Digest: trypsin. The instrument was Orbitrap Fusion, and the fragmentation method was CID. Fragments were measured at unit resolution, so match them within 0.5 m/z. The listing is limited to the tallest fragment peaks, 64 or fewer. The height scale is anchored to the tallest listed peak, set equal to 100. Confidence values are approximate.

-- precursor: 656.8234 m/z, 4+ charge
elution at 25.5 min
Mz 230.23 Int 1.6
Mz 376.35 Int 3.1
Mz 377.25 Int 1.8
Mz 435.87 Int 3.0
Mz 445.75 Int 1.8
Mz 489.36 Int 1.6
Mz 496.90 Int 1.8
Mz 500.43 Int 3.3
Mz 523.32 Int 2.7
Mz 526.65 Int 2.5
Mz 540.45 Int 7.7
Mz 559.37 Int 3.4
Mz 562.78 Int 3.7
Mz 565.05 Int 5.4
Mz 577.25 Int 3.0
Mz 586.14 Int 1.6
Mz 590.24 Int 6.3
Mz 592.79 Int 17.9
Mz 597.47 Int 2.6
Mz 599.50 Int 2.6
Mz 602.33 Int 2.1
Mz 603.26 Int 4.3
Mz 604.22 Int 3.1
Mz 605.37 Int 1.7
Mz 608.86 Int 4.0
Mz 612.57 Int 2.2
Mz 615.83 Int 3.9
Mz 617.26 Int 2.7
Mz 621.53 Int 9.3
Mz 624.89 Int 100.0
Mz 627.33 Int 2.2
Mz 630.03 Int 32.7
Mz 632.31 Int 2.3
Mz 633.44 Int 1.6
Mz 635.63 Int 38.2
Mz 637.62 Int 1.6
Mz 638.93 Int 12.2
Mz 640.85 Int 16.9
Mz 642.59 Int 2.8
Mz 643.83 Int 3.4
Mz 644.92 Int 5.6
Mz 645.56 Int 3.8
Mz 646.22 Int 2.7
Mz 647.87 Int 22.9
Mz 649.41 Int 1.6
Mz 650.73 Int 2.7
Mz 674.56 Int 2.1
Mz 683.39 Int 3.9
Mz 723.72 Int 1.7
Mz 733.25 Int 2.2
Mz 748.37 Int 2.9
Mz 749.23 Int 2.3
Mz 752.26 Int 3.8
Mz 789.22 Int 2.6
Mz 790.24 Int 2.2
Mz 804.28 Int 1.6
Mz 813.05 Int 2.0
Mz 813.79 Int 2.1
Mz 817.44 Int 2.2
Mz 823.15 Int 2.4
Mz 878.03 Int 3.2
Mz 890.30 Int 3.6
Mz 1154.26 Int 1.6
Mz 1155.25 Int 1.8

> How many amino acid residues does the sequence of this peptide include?
Peptide length = 16 residues.

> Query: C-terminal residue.
K, lysine.

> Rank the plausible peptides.
- [+229.1629]-NMEEHEEMGNDC[+57.0215]VSK[+229.1629]K[+229.1629]	very strong, 99%

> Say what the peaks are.
ion	m/z
b8^2	630.03
b8-H2O^2	621.53
y8^2	683.39
y11^2	878.03
y1	376.35
b4	733.25

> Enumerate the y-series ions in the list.
y1, y8 and y11.

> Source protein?
Centromere protein C (CENPC, Q03188), residues 461 to 476.

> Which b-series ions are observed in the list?
b4 and b8.